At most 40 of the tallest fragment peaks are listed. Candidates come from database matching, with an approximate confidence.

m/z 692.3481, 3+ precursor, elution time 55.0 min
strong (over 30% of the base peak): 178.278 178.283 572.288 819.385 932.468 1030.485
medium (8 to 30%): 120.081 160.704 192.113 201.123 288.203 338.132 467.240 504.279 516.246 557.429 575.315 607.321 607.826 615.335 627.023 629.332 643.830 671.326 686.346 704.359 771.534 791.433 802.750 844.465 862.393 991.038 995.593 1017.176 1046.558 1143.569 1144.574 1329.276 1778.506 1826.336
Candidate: AVKGDEFDPALLDEATDLR, highly likely, 90%
Mods: none | Calculated mass: 2074.0219 Da | Precursor error: +0.3 ppm | From protein: ATP-dependent helicase/nuclease subunit A (addA, P23478) | Position in protein: 291-309 | Organism: Bacillus subtilis | Neutral mass: 2074.022 Da | Residues the ladder does not order: A1-D8, P9-A10, T16-D17, L18-R19
Explained peaks: 819.385 is y7+ | 932.468 is y8+ | 572.288 is b11++ | 1030.485 is b10+ | 1144.574 is b11+ isotope | 686.346 is b13++ | 1143.569 is b11+ | 288.203 is y2+ | 704.359 is y6+ | 504.279 is y4+ | 862.393 is b8+ | 120.081 is imm. F | 575.315 is y5+ | 607.826 is y11++ isotope | 607.321 is y11++

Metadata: Species: Bacillus subtilis subsp. subtilis str. 168. Proteins were subjected to digestion with trypsin. Note that the instrument was Orbitrap Fusion Lumos.